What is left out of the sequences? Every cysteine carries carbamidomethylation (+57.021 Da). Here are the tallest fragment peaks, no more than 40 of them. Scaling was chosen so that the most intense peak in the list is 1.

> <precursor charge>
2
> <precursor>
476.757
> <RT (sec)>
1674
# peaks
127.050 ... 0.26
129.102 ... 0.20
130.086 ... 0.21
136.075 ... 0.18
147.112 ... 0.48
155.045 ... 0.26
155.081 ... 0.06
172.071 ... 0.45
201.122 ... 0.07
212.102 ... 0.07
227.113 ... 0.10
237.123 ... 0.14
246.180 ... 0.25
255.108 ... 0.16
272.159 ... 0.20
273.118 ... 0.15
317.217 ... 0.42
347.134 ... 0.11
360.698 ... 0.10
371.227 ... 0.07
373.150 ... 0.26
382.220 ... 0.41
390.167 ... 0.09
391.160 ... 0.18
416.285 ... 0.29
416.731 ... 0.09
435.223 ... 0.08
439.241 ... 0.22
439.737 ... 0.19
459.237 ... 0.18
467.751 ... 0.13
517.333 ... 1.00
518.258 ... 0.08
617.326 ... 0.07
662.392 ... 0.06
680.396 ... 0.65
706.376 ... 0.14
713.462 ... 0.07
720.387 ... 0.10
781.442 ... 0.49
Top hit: GNTYTVAVK, 99%
Modified residues: none
Molecular formula: C42H69N11O14
Calculated mass: 951.5025 Da
Share of listed intensity explained: 75%
Backbone bonds with an ion: 7 of 8
Precursor neutral mass: 951.499 Da
Order not fixed by the main ion series: G1-N2
Identified fragments: 147.112 -> y1, 246.180 -> y2, 317.217 -> y3, 416.285 -> y4, 517.333 -> y5, 680.396 -> y6, 781.442 -> y7, 172.071 -> b2, 273.118 -> b3, 129.102 -> y1-H2O, 130.086 -> y1-NH3, 382.220 -> y7-H2O++, 439.241 -> y8-H2O++, 439.737 -> y8-NH3++, 155.045 -> b2-NH3, 255.108 -> b3-H2O, 467.751 -> prec-H2O++, 201.122 -> internal-TV, 272.159 -> internal-TVA, 371.227 -> internal-TVAV, 435.223 -> internal-YTVA, 136.075 -> imm. Y

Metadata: Species: Homo sapiens. Fragmentation: HCD.